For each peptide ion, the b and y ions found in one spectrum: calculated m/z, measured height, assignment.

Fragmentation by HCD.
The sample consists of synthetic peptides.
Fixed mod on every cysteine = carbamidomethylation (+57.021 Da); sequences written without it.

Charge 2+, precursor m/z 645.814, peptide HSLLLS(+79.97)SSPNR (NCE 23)
225.0982 999 b(2),
338.1823 340 b(3),
386.2146 280 y(3),
451.2664 509 b(4),
473.2467 240 y(4),
560.2787 340 y(5),
564.3504 360 b(5),
727.2770 290 y(6),
840.3611 320 y(7),
953.4452 400 y(8),
1066.5293 509 y(9),
1153.5613 410 y(10)

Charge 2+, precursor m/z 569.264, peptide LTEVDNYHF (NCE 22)
166.0863 180 y(1),
215.1390 470 b(2),
303.1452 60 y(2),
344.1816 120 b(3),
443.2500 72 b(4),
462.1983 72 y(7)^2,
466.2085 60 y(3),
486.7247 36 b(8)^2,
512.7222 169 y(8)^2,
558.2770 36 b(5),
580.2514 84 y(4),
695.2784 409 y(5),
794.3468 421 y(6),
923.3893 999 y(7),
1024.4370 325 y(8)

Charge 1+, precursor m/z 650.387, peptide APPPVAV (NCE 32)
169.0972 60 b(2),
266.1499 20 b(3),
363.2027 10 b(4),
385.2445 90 y(4),
462.2711 20 b(5),
482.2973 999 y(5),
533.3082 30 b(6)

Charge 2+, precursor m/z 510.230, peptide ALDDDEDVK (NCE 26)
147.1128 20 y(1),
185.1284 250 b(2),
246.1812 90 y(2),
300.1554 40 b(3),
361.2082 20 y(3),
474.7115 80 y(8)^2,
490.2508 30 y(4),
605.2777 50 y(5),
720.3046 140 y(6),
774.2788 10 b(7),
835.3316 999 y(7),
948.4156 40 y(8)

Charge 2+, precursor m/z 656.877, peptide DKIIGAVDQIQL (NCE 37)
132.1019 545 y(1),
244.1292 613 b(2),
260.1605 454 y(2),
357.2133 636 b(3),
406.7292 91 b(8)^2,
470.2973 590 b(4),
527.3188 159 b(5),
598.3559 590 b(6),
599.3637 136 y(11)^2,
697.4243 613 b(7),
812.4512 500 b(8),
940.5098 999 b(9),
1053.5939 136 b(10)

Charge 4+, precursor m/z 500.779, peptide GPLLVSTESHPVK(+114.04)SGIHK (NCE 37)
147.1128 170 y(1),
155.0815 999 b(2),
268.1656 410 b(3),
284.1717 290 y(2),
381.2496 90 b(4),
454.2773 50 y(4),
490.2878 140 y(8)^2,
541.3093 180 y(5),
558.8173 160 y(9)^2,
602.3333 120 y(10)^2,
666.8546 100 y(11)^2,
717.3784 210 y(12)^2,
760.8944 460 y(13)^2,
783.4471 150 y(6),
810.4286 140 y(14)^2,
882.5156 90 y(7),
979.5684 929 y(8),
1116.6272 40 y(9)

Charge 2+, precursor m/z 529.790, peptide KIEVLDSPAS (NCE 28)
106.0499 300 y(1),
177.0870 20 y(2),
242.1863 40 b(2),
274.1397 779 y(3),
349.7078 10 b(6)^2,
361.1718 200 y(4),
371.2289 90 b(3),
393.2238 110 b(7)^2,
441.7502 150 b(8)^2,
470.2973 190 b(4),
476.1987 40 y(5),
477.2687 60 b(9)^2,
583.3813 200 b(5),
589.2828 60 y(6),
688.3512 20 y(7),
698.4083 230 b(6),
785.4404 999 b(7),
953.5302 250 b(9)

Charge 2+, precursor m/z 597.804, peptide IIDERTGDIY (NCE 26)
182.0812 240 y(1),
227.1754 200 b(2),
295.1652 50 y(2),
342.2024 20 b(3),
450.7247 110 b(8)^2,
507.2667 40 b(9)^2,
541.2617 20 y(9)^2,
627.3461 30 b(5),
724.3624 30 y(6),
728.3937 10 b(6),
785.4152 20 b(7),
853.4050 100 y(7),
900.4421 480 b(8),
968.4319 999 y(8),
1013.5262 340 b(9),
1081.5160 170 y(9)

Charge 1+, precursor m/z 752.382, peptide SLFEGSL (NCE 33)
132.1019 160 y(1),
201.1234 999 b(2),
219.1339 230 y(2),
276.1554 140 y(3),
348.1918 519 b(3),
405.1980 130 y(4),
477.2344 120 b(4),
534.2559 260 b(5),
552.2664 170 y(5),
621.2878 30 b(6)

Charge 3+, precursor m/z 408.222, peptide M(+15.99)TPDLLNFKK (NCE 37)
147.1128 699 y(1),
211.6417 40 y(3)^2,
249.0903 609 b(2),
268.6632 60 y(4)^2,
275.2078 979 y(2),
325.2052 80 y(5)^2,
381.7473 50 y(6)^2,
422.2762 899 y(3),
439.2607 160 y(7)^2,
461.1701 130 b(4),
487.7871 150 y(8)^2,
536.3191 999 y(4),
538.3110 40 y(9)^2,
574.2542 30 b(5),
649.4032 559 y(5),
762.4872 280 y(6),
877.5142 529 y(7)

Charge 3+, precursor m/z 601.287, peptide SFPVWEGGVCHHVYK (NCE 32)
147.1128 145 y(1),
235.1077 210 b(2),
310.1761 290 y(2),
332.1605 32 b(3),
409.2445 129 y(3),
422.2001 32 y(6)^2,
500.2451 32 y(8)^2,
528.7558 226 y(9)^2,
546.3035 129 y(4),
593.2771 161 y(10)^2,
683.3624 81 y(5),
686.3168 999 y(11)^2,
735.8510 226 y(12)^2,
784.3774 451 y(13)^2,
843.3930 129 y(6),
942.4614 32 y(7),
999.4829 64 y(8),
1056.5044 306 y(9),
1185.5470 161 y(10),
1371.6262 113 y(11)